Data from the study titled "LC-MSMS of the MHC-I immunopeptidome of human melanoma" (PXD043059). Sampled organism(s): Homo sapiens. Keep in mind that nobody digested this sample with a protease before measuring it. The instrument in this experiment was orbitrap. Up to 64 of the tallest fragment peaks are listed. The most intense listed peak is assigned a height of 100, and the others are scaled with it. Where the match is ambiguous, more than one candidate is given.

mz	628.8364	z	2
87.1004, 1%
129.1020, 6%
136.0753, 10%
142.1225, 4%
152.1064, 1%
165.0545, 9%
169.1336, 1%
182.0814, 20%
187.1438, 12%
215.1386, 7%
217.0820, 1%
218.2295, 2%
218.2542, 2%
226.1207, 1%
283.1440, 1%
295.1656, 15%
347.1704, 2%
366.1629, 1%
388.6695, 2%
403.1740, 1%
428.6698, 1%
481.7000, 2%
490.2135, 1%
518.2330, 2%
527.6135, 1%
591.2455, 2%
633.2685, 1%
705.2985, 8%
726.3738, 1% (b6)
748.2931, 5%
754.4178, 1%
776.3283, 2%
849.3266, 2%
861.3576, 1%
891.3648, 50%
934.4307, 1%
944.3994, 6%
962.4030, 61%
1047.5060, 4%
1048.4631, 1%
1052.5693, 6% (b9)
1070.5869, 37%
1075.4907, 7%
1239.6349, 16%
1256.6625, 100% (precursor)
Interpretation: RFVHGEGLRW
Estimated confidence: about even, 60%
Neutral mass: 1255.658 Da
Probable second peptide in the scan: RMDSTNADALY [z=2] - y1 182.0814, y2 295.1656, b3 403.1740, b6 705.2985, b8 891.3648, b9 962.4030, b10 1075.4907